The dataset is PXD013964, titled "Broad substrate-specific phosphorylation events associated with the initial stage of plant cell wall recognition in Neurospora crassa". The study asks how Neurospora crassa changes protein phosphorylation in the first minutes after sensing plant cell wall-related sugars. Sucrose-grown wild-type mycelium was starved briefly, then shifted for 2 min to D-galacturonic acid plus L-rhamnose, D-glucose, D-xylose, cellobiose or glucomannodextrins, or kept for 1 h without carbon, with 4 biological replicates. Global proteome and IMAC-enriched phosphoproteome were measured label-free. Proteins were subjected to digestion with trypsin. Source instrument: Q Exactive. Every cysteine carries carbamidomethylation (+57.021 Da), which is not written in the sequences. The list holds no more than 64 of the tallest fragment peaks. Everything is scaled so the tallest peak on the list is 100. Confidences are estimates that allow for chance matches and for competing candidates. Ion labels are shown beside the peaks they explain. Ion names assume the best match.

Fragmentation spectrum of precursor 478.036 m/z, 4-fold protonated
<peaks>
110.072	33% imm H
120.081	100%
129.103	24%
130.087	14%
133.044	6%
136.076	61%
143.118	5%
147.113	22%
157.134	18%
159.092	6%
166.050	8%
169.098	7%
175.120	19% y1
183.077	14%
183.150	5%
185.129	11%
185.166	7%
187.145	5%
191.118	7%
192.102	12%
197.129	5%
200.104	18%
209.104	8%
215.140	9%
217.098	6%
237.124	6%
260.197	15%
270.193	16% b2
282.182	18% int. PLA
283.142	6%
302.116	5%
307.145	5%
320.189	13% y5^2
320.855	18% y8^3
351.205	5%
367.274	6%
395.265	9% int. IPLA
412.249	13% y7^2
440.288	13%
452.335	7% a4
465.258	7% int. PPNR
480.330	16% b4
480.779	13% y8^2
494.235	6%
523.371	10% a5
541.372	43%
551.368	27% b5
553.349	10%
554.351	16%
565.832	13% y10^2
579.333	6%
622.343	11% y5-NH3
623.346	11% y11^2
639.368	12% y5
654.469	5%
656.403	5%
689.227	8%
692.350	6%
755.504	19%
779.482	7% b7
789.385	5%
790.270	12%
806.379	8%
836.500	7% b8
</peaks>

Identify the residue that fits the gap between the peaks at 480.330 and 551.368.
It works out to 71.038, which fits alanine (A) (residue mass 71.037).

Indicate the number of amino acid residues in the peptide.
Number of residues: 17.

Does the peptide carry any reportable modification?
No.

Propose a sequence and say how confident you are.
RIPLAIDGLHAIPPNRR
Estimated probability: 99%